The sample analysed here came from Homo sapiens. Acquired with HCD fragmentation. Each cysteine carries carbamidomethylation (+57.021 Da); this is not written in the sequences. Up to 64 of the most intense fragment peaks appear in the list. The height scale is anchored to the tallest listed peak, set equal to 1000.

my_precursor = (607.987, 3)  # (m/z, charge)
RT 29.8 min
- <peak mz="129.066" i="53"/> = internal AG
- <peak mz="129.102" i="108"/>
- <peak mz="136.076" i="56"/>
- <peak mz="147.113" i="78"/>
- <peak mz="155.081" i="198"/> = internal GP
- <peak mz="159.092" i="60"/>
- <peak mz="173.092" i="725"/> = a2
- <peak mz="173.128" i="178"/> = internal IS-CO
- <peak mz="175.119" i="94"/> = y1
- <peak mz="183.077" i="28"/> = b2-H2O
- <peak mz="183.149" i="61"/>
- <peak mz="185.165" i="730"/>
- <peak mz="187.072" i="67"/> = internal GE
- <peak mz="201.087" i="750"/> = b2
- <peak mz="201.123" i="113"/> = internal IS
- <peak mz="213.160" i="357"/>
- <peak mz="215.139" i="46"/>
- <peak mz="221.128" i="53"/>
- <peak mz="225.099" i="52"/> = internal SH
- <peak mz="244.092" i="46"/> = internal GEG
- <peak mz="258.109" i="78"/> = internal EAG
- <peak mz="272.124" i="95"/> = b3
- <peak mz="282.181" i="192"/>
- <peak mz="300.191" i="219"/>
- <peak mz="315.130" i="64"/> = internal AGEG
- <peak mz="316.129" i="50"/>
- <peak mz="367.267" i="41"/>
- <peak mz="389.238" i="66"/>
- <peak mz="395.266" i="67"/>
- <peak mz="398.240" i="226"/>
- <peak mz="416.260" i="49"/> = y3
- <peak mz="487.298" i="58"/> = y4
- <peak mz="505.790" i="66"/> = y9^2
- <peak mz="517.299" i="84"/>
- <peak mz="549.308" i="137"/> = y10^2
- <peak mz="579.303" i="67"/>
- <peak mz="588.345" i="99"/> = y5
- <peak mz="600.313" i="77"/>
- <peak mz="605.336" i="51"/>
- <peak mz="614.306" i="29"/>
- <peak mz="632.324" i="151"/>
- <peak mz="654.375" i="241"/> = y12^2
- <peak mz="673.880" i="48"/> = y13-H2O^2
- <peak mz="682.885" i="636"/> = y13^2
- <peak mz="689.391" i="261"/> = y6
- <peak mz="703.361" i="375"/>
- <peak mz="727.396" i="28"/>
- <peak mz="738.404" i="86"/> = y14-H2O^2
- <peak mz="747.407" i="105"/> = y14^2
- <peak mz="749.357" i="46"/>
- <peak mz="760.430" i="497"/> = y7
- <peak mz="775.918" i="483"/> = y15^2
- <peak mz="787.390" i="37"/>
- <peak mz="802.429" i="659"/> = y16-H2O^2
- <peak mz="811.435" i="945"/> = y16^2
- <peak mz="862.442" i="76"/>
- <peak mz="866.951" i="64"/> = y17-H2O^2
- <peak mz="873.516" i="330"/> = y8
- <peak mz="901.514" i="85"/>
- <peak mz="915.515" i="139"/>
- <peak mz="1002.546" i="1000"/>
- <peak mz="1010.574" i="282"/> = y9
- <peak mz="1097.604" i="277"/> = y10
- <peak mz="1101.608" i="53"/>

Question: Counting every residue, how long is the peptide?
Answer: It has 18 residues.

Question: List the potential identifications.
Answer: AEAGEGPISHLATTALQR (prob. 99%)

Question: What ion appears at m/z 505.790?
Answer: Identity of m/z 505.790: y9^2 - the last 9 residues (HLATTALQR), charge 2+.

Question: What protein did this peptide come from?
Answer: Microsomal triglyceride transfer protein large subunit (MTTP, P55157), residues 493 to 510.

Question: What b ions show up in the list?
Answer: b2 and b3.

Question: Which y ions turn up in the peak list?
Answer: y1, y3, y4, y5, y6, y7, y8, y9, y10, y12, y13, y14, y15 and y16.